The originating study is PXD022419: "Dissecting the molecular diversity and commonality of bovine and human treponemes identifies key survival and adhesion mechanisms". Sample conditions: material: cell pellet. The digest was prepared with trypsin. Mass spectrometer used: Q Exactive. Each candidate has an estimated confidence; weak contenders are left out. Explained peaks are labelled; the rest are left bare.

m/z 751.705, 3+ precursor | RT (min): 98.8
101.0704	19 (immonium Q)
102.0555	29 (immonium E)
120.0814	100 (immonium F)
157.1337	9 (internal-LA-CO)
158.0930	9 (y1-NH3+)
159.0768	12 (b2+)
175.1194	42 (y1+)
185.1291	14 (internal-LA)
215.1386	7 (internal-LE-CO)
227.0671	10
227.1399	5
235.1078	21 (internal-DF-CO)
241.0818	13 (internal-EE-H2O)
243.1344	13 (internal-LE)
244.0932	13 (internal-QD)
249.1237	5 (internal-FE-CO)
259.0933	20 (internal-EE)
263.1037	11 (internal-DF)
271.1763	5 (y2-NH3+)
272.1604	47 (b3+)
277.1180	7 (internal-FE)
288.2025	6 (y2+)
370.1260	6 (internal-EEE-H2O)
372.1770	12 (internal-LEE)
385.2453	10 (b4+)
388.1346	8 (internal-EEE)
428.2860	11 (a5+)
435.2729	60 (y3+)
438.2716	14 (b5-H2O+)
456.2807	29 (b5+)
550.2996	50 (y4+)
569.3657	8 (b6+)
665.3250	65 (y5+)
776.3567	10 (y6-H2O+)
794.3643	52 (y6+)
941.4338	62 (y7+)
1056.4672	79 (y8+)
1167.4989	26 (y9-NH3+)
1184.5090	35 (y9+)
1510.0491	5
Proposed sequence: TGLLALEEEIQDFEDDFLR
Confidence in the match: 0.99
PTMs: none
Chemical formula: C100H153N23O36
Share of listed intensity explained: 98%
Cleavages seen: 14 of 18
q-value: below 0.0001
Observed mass: 2252.093 Da